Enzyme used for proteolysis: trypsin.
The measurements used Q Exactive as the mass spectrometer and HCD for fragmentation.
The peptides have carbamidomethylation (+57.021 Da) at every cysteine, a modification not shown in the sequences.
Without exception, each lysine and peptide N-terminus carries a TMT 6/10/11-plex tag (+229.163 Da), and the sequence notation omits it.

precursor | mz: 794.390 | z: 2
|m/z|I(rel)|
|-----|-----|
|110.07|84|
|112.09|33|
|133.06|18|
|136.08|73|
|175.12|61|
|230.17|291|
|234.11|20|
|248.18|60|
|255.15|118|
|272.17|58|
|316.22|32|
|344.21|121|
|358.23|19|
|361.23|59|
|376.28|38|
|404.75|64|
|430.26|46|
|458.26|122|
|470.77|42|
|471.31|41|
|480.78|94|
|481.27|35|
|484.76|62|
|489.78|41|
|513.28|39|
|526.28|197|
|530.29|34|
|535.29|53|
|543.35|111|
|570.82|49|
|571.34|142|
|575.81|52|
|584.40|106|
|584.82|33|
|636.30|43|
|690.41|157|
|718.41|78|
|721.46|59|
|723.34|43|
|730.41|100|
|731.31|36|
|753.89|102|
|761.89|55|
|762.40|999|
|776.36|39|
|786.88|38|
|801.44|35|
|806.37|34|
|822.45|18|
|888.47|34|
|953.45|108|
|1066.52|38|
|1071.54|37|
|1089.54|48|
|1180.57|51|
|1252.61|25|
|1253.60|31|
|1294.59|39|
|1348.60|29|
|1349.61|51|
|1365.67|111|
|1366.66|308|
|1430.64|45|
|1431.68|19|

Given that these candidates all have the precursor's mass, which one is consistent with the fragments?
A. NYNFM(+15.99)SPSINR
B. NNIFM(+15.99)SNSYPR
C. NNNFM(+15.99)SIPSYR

Option B. Matching b and y ions: 2 for A, 9 for B and 5 for C.

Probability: 0.90
Peak labels:
y1 +R 175.12
y2 +P 272.17
y5 +NSY 636.30
y6 +S 723.34
b1 +N 344.21
b2 +N 458.26
b3 +I 571.34
b4 +F 718.41
b7 +M(+15.99)SN 1066.52
y2-NH3 255.15
y8-CH4SO 953.45
b9-CH4SO 1252.61
a1 316.22
a2 430.26
a3 543.35
a4 690.41
precursor-CH4SO++ 762.40
Imm-R-NH3 112.09
Imm-Y 136.08
tag ion 230.17